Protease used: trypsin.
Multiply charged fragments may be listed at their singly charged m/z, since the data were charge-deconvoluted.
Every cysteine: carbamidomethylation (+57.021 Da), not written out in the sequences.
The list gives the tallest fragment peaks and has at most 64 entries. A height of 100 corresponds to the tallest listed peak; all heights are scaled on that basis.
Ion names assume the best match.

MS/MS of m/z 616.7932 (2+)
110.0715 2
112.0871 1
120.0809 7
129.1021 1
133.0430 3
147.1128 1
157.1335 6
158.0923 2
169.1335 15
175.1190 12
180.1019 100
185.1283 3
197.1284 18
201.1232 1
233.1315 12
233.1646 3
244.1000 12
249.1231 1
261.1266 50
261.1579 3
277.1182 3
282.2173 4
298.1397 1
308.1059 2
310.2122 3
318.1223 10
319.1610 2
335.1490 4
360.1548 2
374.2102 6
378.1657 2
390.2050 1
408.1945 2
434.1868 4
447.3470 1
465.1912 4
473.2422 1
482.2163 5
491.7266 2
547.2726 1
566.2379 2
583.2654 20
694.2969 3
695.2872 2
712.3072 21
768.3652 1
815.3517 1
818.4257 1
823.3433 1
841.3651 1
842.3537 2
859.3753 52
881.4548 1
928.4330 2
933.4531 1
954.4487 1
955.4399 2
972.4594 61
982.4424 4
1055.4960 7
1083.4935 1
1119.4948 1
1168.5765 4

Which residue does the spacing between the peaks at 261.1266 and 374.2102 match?
A difference of 113.0836 is observed; it matches leucine or isoleucine (L/I), residue mass 113.0841.

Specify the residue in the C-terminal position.
Arginine, symbol R.

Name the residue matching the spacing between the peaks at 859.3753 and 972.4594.
The step is 113.0841; leucine or isoleucine (L/I) has residue mass 113.0841 and matches it.

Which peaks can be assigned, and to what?
ion	m/z
y1+ +R	175.12
y2+ +C	335.15
y3+ +F	482.22
y4+ +T	583.27
y5+ +E	712.31
y6+ +F	859.38
y7+ +I	972.46
y8+ +M[+15.9949]	1119.49
b2+ +LM[+15.9949]	261.13
b3+ +I	374.21
y1-NH3+	158.09
y2-NH3+	318.12
y3-NH3+	465.19
y4-NH3+	566.24
y5-H2O+	694.30
y5-NH3+	695.29
y6-H2O+	841.37
y6-NH3+	842.35
y7-H2O+	954.45
y7-NH3+	955.44
y8-CH4SO+	1055.50
b2-CH4SO+	197.13
b3-CH4SO+	310.21
a2+	233.13
internal-IF-CO	233.16
internal-TF	249.12
internal-IF	261.16
internal-FE	277.12
internal-FC	308.11
internal-FET-H2O	360.15
internal-FET	378.17
internal-IFE	390.21
internal-M[+15.9949]IF	408.19
imm(R-NH3)	112.09
imm(F)	120.08
imm(C(cam))	133.04

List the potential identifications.
LM[+15.9949]IFETFCR, probability 0.99